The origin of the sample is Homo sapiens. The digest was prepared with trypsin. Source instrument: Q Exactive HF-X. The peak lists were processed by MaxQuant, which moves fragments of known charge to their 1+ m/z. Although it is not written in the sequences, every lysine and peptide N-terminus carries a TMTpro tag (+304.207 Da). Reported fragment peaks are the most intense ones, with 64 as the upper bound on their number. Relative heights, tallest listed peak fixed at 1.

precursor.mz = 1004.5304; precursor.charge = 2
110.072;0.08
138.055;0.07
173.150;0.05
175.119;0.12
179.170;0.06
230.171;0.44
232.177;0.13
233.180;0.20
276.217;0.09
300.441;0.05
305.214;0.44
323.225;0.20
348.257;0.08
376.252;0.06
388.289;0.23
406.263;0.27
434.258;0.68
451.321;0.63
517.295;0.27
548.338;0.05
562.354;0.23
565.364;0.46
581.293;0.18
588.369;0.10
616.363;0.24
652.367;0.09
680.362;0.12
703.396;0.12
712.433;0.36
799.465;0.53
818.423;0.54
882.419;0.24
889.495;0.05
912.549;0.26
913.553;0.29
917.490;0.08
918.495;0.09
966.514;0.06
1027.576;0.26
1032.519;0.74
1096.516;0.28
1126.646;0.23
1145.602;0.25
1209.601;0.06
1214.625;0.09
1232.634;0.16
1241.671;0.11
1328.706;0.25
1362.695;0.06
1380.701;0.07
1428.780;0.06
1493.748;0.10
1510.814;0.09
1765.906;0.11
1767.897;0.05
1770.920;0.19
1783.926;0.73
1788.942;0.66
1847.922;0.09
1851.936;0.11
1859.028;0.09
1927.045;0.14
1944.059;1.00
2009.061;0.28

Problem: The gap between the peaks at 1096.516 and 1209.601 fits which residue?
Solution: The interval measures 113.085 and matches leucine or isoleucine (L/I), residue mass 113.084.

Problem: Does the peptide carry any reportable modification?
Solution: Yes, it has oxidation on M2.

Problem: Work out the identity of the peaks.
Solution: y1 at 451.321; y2 at 565.364; y3 at 712.433; y4 at 799.465; y5 at 912.549; y6 at 1027.576; y7 at 1126.646; y8 at 1241.671; y9 at 1328.706; b1 at 434.258; b2 at 581.293; b3 at 680.362; b5 at 882.419; b7 at 1096.516; b8 at 1209.601; y2-NH3 at 548.338; y11-CH4SO at 1510.814; b2-CH4SO at 517.295; b3-CH4SO at 616.363; b4-CH4SO at 703.396; b5-CH4SO at 818.423; b6-CH4SO at 917.490; b7-CH4SO at 1032.519; b8-CH4SO at 1145.602; b9-CH4SO at 1232.634; b11-CH4SO at 1493.748; a1 at 406.263; a3 at 652.367; intact tag at 305.214; y5 M+1 at 913.553; b6-CH4SO M+1 at 918.495

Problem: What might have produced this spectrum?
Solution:
  EM[+15.9949]VSDVDLSFNK [99%]

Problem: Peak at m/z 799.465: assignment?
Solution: That's y4 at m/z 799.465, in other words the last 4 residues (SFNK), charge 1+.

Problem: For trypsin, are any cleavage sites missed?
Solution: Count: 0.

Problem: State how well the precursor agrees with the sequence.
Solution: Calculated m/z: 1004.5313; error: -0.9 ppm.

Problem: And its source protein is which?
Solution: Leucine-rich repeat-containing protein 40 (LRRC40, Q9H9A6), residues 449 to 460.